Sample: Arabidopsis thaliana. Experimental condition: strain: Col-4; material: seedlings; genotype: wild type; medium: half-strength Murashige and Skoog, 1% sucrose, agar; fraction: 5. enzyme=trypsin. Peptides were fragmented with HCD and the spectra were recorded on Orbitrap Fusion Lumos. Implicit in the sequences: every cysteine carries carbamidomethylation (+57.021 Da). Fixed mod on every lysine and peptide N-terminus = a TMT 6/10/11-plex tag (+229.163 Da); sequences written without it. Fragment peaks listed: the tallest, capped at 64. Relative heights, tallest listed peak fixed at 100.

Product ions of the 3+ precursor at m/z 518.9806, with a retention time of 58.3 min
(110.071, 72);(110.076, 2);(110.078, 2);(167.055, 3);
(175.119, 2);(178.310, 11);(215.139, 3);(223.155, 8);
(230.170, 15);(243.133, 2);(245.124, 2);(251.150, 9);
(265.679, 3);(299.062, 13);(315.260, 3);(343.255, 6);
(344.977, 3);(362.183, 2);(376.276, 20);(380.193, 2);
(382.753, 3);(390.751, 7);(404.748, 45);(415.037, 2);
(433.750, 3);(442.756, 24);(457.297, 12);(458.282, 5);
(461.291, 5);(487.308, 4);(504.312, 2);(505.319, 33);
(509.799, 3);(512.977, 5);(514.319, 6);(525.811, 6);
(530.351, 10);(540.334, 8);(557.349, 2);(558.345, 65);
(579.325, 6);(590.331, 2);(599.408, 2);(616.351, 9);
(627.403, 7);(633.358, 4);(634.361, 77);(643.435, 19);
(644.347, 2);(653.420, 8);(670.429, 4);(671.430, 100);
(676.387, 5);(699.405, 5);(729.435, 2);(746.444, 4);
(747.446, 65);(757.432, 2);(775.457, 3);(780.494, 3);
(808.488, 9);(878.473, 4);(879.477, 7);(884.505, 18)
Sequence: LNTIHLEEK
Certainty: confident
Mods: only the fixed ones; Elemental formula: C64[13C]8H121N15[15N]2O20; Calculated monoisotopic mass: 1553.9183 Da; Bonds covered: 8 of 8; Precursor neutral mass: 1553.920 Da
Annotated peaks: y(1) (376.276), y(2) (505.319), y(3) (634.361), y(4) (747.446), y(5) (884.505), y(5)²⁺ (442.756), b(1) (343.255), b(2) (457.297), b(3) (558.345), b(4) (671.430), b(5) (808.488), b(5)²⁺ (404.748), b(6)²⁺ (461.291), b(7)²⁺ (525.811), b(8)²⁺ (590.331), y(2)-H2O (487.308), y(3)-H2O (616.351), y(4)-H2O (729.435), y(5)-H2O²⁺ (433.750), b(3)-H2O (540.334), b(4)-H2O (653.420), a(1) (315.260), a(3) (530.351), a(4) (643.435), a(5) (780.494), parent-H2O³⁺ (512.977), int. TI (215.139), int. IH-CO (223.155), int. LE (243.133), int. IH (251.150), int. HLE-H2O (362.183), int. HLE (380.193), imm. H (110.071), whole tag (230.170)